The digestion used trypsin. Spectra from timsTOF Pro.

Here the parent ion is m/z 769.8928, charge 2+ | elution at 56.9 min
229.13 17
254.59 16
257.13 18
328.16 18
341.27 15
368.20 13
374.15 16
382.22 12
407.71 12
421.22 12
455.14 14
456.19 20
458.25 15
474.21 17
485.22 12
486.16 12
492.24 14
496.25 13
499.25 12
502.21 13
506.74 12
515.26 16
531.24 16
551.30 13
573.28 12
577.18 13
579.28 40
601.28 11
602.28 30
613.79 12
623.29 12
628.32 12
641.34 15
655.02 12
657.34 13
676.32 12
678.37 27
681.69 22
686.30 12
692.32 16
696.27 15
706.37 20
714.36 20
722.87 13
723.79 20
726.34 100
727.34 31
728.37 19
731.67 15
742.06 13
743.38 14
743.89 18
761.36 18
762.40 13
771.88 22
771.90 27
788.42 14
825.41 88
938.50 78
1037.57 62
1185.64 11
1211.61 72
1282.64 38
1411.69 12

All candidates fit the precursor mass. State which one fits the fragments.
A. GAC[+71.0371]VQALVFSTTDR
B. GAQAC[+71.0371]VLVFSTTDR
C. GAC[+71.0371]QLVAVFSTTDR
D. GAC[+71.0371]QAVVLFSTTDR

The answer is B. The counts of b and y ions that match are 7 for A, 13 for B, 5 for C and 7 for D.

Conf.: 0.99
Peak labels: {"y4": 492.24, "y5": 579.28, "y6": 726.34, "y7": 825.41, "y8": 938.50, "y9": 1037.57, "y10": 1211.61, "y11": 1282.64, "b3": 257.13, "b4": 328.16, "b5": 502.21, "b6": 601.28, "b7": 714.36, "a3": 229.13, "a5": 474.21, "a6": 573.28, "int(QAC[+71.0371])": 374.15}